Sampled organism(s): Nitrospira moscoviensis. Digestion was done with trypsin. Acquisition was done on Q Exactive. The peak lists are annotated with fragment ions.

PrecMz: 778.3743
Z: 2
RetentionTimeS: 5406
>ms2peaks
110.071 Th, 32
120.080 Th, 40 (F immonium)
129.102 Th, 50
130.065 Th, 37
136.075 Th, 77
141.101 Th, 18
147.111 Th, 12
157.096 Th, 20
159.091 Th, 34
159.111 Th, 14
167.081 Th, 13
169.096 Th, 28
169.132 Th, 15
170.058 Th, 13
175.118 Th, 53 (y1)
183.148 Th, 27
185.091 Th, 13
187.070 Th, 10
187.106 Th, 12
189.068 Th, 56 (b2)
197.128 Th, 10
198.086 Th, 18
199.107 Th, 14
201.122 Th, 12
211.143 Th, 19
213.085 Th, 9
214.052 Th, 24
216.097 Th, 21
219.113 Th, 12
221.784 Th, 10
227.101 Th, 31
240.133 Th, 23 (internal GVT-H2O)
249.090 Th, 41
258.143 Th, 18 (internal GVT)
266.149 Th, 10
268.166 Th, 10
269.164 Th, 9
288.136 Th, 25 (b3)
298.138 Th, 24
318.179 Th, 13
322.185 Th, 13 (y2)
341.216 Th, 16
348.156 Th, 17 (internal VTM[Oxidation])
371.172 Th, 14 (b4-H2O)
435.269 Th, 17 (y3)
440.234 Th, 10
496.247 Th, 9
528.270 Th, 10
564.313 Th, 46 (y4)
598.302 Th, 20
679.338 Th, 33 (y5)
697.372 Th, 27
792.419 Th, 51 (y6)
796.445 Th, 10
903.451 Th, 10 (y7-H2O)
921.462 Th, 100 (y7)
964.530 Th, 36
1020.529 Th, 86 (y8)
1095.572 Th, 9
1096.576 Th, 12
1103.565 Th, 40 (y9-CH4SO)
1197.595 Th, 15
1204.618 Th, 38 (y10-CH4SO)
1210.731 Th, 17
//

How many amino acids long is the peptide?
Residue count: 13.

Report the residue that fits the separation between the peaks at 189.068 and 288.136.
The observed gap, 99.068, agrees with the residue mass of valine (V), 99.068.

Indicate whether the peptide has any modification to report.
Yes (oxidation on M5).

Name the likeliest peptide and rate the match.
MGVTM[Oxidation]VELDELFR
Estimated probability: 99%

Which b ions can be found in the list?
b2 and b3.

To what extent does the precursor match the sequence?
Against the calculated m/z of 778.3784, the error is -5.2 ppm.

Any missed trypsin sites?
Zero missed sites.

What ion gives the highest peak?
At m/z 921.462: y7, corresponding to the last 7 residues (ELDELFR), charge 1+.